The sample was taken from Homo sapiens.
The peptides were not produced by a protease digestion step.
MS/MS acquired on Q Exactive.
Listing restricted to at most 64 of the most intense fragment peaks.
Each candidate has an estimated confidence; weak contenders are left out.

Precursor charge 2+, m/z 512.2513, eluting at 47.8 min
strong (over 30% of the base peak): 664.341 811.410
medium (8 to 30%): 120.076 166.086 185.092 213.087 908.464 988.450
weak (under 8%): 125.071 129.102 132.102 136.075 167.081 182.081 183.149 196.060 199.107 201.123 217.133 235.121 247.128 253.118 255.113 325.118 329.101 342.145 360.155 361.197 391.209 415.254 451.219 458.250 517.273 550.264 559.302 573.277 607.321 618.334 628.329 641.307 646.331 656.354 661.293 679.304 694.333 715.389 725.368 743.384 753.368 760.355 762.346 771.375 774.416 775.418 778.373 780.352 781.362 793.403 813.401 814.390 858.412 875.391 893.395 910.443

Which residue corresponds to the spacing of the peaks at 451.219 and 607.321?
A gap of 156.102 fits arginine (R), residue mass 156.101.

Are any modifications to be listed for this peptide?
None to report.

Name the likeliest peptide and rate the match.
DPFGRPTSF
Match confidence: firm, 99%

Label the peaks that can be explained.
{"y1+": 166.086, "a2+": 185.092, "int PT": 199.107, "b2+": 213.087, "y2+": 253.118, "b3-H2O+": 342.145, "b3+": 360.155, "int FGR": 361.197, "y4+": 451.219, "int PFGR": 458.250, "b5+": 573.277, "y5+": 607.321, "y6-H2O+": 646.331, "int PFGRPT": 656.354, "y6+": 664.341, "a7+": 743.384, "b7-H2O+": 753.368, "b7+": 771.375, "y7-H2O+": 793.403, "y7+": 811.410, "b8+": 858.412, "y8+": 908.464}

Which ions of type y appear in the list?
y1, y2, y4, y5, y6, y7 and y8.

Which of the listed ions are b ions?
b2, b3, b5, b7 and b8.

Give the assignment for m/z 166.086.
Peak at m/z 166.086, assigned y1+: the last residue (F), charge 1+.